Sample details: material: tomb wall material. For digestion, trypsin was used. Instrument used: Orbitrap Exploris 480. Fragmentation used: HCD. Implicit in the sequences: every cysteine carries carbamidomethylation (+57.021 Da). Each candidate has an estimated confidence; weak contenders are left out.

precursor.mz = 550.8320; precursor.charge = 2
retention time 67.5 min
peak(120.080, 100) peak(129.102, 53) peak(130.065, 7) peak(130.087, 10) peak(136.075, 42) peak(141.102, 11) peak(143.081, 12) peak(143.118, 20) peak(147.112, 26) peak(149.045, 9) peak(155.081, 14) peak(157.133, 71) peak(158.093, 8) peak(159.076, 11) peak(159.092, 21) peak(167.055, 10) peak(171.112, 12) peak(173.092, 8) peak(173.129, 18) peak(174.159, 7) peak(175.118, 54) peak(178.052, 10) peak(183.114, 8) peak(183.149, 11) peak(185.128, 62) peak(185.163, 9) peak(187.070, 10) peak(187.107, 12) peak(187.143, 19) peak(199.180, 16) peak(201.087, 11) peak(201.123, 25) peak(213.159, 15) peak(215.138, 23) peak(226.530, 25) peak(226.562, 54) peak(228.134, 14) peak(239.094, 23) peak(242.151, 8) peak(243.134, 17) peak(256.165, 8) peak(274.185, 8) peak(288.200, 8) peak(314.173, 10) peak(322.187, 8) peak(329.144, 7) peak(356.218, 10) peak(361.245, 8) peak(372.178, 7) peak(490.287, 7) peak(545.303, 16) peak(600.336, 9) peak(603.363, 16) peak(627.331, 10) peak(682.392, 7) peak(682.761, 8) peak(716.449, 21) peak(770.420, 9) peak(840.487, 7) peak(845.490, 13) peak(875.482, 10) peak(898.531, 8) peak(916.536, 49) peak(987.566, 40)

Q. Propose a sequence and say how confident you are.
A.
#1 IAAELLELTK (very strong, 99%)

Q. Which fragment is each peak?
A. 147.112 -> y1+, 361.245 -> y3+, 490.287 -> y4+, 603.363 -> y5+, 716.449 -> y6+, 845.490 -> y7+, 916.536 -> y8+, 987.566 -> y9+, 185.128 -> b2+, 256.165 -> b3+, 129.102 -> y1-H2O+, 130.087 -> y1-NH3+, 898.531 -> y8-H2O+, 157.133 -> a2+, 314.173 -> internal AEL, 356.218 -> internal ELL

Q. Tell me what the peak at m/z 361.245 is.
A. At m/z 361.245 the ion is y3+, which denotes the last 3 residues (LTK), charge 1+.

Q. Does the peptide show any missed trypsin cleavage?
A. Missed sites: 0.

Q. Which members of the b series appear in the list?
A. b2 and b3.

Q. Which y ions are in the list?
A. y1, y3, y4, y5, y6, y7, y8 and y9.